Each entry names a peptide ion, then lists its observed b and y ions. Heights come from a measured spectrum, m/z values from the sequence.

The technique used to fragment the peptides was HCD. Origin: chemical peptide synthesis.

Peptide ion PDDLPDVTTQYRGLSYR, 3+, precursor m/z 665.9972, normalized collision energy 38
- 175.119,"170" = y1+
- 213.087,"450" = b2+
- 328.114,"999" = b3+
- 338.182,"20" = y2+
- 425.214,"20" = y3+
- 441.198,"50" = b4+
- 521.775,"10" = y8++
- 572.299,"30" = y9++
- 595.320,"80" = y5+
- 622.823,"40" = y10++
- 672.357,"380" = y11++
- 729.870,"80" = y12++
- 778.397,"529" = y13++
- 834.939,"130" = y14++
- 892.452,"70" = y15++
- 949.966,"40" = y16++

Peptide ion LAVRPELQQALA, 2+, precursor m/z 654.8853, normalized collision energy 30
- 185.128,"230" = b2+
- 203.139,"250" = y2+
- 274.176,"30" = y3+
- 284.197,"20" = b3+
- 390.242,"50" = b7++
- 402.235,"20" = y4+
- 440.298,"150" = b4+
- 454.272,"569" = b8++
- 518.301,"999" = b9++
- 553.819,"809" = b10++
- 610.362,"50" = b11++
- 666.393,"120" = b6+
- 779.477,"260" = b7+
- 869.473,"20" = y8+
- 907.536,"519" = b8+
- 1035.595,"180" = b9+
- 1106.632,"579" = b10+
- 1195.679,"10" = y11+

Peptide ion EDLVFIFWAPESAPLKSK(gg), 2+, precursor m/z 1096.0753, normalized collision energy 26
- 245.077,"30" = b2+
- 261.156,"60" = y1+
- 348.188,"80" = y2+
- 358.161,"140" = b3+
- 457.229,"180" = b4+
- 476.283,"80" = y3+
- 604.298,"230" = b5+
- 686.420,"280" = y5+
- 717.382,"230" = b6+
- 757.457,"80" = y6+
- 794.430,"30" = y13++
- 844.489,"70" = y7+
- 864.450,"160" = b7+
- 867.964,"90" = y14++
- 917.499,"40" = y15++
- 1050.530,"160" = b8+
- 1070.584,"999" = y9+
- 1121.567,"220" = b9+
- 1141.621,"559" = y10+
- 1327.700,"350" = y11+
- 1474.769,"400" = y12+
- 1587.853,"130" = y13+
- 1734.921,"70" = y14+

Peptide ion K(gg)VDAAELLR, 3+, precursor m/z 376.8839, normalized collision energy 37
- 175.119,"999" = y1+
- 201.147,"20" = y3++
- 229.124,"30" = b3++
- 288.203,"629" = y2+
- 342.214,"70" = b2+
- 401.287,"819" = y3+
- 457.241,"240" = b3+
- 528.278,"170" = b4+
- 530.330,"689" = y4+
- 599.315,"40" = b5+
- 601.367,"370" = y5+
- 672.404,"170" = y6+
- 787.431,"100" = y7+

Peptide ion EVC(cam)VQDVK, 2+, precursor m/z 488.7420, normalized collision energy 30
- 147.113,"200" = y1+
- 229.118,"110" = b2+
- 246.181,"549" = y2+
- 361.208,"270" = y3+
- 374.687,"260" = y6++
- 389.149,"60" = b3+
- 424.221,"10" = y7++
- 489.267,"599" = y4+
- 588.335,"609" = y5+
- 748.366,"999" = y6+
- 847.434,"30" = y7+

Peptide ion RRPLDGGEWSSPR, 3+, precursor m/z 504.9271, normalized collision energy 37
- 157.108,"90" = b2++
- 175.119,"220" = y1+
- 262.177,"50" = b4++
- 272.172,"170" = y2+
- 313.210,"30" = b2+
- 316.661,"10" = y5++
- 319.690,"999" = b5++
- 348.201,"30" = b6++
- 359.204,"140" = y3+
- 376.712,"40" = b7++
- 441.233,"310" = b8++
- 446.236,"579" = y4+
- 523.346,"20" = b4+
- 534.273,"100" = b9++
- 577.789,"110" = b10++
- 632.315,"410" = y5+
- 638.373,"30" = b5+
- 669.831,"10" = b12++
- 678.836,"70" = y12++
- 761.358,"60" = y6+
- 818.379,"50" = y7+
- 875.401,"430" = y8+
- 881.459,"20" = b8+
- 990.428,"70" = y9+
- 1103.512,"20" = y10+
- 1200.564,"60" = y11+

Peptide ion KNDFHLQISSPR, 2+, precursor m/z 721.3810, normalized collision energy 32
- 175.119,"170" = y1+
- 243.145,"110" = b2+
- 272.172,"160" = y2+
- 358.172,"190" = b3+
- 359.204,"150" = y3+
- 446.236,"380" = y4+
- 469.264,"300" = y8++
- 542.799,"160" = y9++
- 559.320,"390" = y5+
- 642.299,"330" = b5+
- 657.333,"370" = y11++
- 687.378,"829" = y6+
- 755.383,"140" = b6+
- 800.462,"999" = y7+
- 937.521,"739" = y8+
- 996.526,"110" = b8+
- 1084.590,"350" = y9+
- 1199.617,"210" = y10+
- 1313.660,"230" = y11+

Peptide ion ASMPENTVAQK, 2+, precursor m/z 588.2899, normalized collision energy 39
- 147.113,"310" = y1+
- 159.076,"230" = b2+
- 275.171,"200" = y2+
- 346.208,"639" = y3+
- 443.735,"589" = y8++
- 445.277,"240" = y4+
- 546.325,"210" = y5+
- 660.367,"549" = y6+
- 789.410,"500" = y7+
- 886.463,"999" = y8+
- 1017.503,"40" = y9+

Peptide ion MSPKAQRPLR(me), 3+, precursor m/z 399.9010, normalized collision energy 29
- 189.135,"70" = y1+
- 219.080,"70" = b2+
- 342.219,"20" = y5++
- 377.738,"220" = y6++
- 399.271,"50" = y3+
- 441.785,"280" = y7++
- 490.312,"999" = y8++
- 533.828,"470" = y9++

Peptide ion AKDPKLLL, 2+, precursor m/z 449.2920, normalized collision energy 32
- 132.102,"290" = y1+
- 200.139,"400" = b2+
- 245.186,"190" = y2+
- 315.166,"460" = b3+
- 327.203,"120" = b6++
- 358.270,"20" = y3+
- 383.745,"110" = b7++
- 412.219,"20" = b4+
- 413.773,"180" = y7++
- 486.365,"140" = y4+
- 540.314,"90" = b5+
- 583.418,"999" = y5+
- 653.398,"290" = b6+
- 698.445,"250" = y6+
- 766.482,"150" = b7+
- 826.540,"30" = y7+

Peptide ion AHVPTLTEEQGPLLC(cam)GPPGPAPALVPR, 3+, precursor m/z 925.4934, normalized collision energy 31
- 175.119,"50" = y1+
- 209.103,"160" = b2+
- 272.172,"320" = y2+
- 308.172,"250" = b3+
- 326.711,"40" = y6++
- 371.240,"100" = y3+
- 484.324,"30" = y4+
- 487.793,"110" = y10++
- 506.272,"40" = b5+
- 536.319,"999" = y11++
- 564.830,"70" = y12++
- 582.288,"80" = b11++
- 619.356,"70" = b6+
- 630.815,"70" = b12++
- 652.414,"210" = y6+
- 687.357,"60" = b13++
- 720.404,"60" = b7+
- 723.451,"30" = y7+
- 820.504,"290" = y8+
- 849.446,"60" = b8+
- 877.525,"160" = y9+
- 974.578,"549" = y10+
- 978.489,"80" = b9+
- 1071.631,"410" = y11+
- 1106.548,"150" = b10+
- 1128.652,"490" = y12+
- 1163.569,"230" = b11+
- 1288.683,"360" = y13+
- 1373.706,"90" = b13+
- 1401.767,"70" = y14+
- 1486.790,"80" = b14+
- 1646.821,"60" = b15+
- 1703.842,"110" = b16+